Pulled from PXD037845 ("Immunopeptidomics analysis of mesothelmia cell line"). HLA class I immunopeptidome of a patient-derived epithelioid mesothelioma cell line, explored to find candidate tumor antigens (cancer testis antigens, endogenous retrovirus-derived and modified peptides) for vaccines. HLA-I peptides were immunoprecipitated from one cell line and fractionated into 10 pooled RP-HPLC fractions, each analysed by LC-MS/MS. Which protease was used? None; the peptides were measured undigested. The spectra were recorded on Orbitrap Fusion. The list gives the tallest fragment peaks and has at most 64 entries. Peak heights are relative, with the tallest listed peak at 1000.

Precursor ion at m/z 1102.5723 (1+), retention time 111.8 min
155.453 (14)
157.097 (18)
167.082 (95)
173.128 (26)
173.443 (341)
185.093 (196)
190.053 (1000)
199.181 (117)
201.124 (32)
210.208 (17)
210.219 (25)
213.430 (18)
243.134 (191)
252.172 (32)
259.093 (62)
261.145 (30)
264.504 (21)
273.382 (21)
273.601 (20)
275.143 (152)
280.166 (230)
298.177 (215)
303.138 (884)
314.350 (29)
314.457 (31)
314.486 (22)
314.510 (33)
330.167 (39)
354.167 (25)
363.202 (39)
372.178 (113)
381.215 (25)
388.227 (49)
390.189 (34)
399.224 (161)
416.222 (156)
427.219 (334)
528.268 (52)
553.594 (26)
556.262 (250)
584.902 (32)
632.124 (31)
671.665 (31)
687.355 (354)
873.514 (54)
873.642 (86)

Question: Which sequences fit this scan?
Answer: [+42.0106]-M[+15.9949]IIPSLEEL (confident)

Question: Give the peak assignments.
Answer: y2 (261.145); y3 (390.189); y6 (687.355); b1 (190.053); b2 (303.138); b3 (416.222); y2-H2O (243.134); y3-H2O (372.178); a2 (275.143); a3 (388.227); internal PS-CO (157.097); internal PS-H2O (167.082); internal SL-CO (173.128); internal PS (185.093); internal SL (201.124); internal EE (259.093); internal IPS-H2O (280.166); internal IPS (298.177); internal SLE (330.167); internal PSLE (427.219); internal PSLEE (556.262)

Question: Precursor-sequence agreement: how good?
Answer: Calc. m/z 1102.5700, error +2.0 ppm.

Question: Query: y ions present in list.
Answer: y2, y3 and y6.